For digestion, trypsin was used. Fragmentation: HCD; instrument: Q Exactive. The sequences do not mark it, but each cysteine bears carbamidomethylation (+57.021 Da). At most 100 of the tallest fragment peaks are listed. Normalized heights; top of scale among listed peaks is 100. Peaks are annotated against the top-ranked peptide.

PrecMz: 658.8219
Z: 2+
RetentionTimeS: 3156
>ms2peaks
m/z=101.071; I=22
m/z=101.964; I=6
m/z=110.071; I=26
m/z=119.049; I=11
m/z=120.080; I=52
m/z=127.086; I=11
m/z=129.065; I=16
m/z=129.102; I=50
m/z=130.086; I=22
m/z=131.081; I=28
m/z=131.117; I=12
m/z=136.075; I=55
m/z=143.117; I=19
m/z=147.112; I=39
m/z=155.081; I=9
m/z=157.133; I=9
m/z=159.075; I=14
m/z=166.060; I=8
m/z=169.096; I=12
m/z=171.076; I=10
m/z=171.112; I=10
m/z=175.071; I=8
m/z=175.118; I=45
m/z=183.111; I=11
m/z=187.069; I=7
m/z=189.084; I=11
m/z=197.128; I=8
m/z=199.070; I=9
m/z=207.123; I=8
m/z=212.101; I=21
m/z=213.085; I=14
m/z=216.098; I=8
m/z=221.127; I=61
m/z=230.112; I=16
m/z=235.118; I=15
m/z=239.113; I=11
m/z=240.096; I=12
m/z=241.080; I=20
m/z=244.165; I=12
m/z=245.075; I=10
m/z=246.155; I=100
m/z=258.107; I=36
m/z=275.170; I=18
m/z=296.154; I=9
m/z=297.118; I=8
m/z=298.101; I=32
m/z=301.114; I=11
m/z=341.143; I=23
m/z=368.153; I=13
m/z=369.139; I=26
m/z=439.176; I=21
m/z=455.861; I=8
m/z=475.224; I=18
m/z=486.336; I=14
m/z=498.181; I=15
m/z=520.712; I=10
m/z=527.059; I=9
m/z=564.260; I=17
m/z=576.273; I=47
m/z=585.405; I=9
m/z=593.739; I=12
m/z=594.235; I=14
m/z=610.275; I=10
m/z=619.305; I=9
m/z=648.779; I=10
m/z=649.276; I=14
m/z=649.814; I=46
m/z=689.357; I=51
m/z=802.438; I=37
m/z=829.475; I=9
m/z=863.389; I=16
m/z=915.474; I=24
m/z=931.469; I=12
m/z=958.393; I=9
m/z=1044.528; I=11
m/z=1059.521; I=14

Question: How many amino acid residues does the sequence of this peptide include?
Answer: It has 13 residues.

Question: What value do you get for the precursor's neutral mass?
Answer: 1315.629 Da, where the mass equals 2 times (m/z − 1.00728).

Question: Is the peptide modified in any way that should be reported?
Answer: Yes, the peptide bears deamidation on N11.

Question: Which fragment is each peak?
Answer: {"175.118": "y1", "246.155": "y2", "475.224": "y5", "576.273": "y6", "689.357": "y7", "802.438": "y8", "258.107": "b2", "240.096": "b2-H2O", "241.080": "b2-NH3", "297.118": "b3-H2O", "298.101": "b3-NH3", "368.153": "b4-H2O", "369.139": "b4-NH3", "498.181": "b5-NH3", "610.275": "b6-H2O", "101.071": "a1", "230.112": "a2", "649.814": "precursor-H2O 2+", "216.098": "int(TGG)", "301.114": "int(GGN[Deamidated]A)"}

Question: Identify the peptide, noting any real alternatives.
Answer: QEGAELLTGGN[Deamidated]AR (confidence 0.98)

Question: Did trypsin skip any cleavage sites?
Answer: No, none.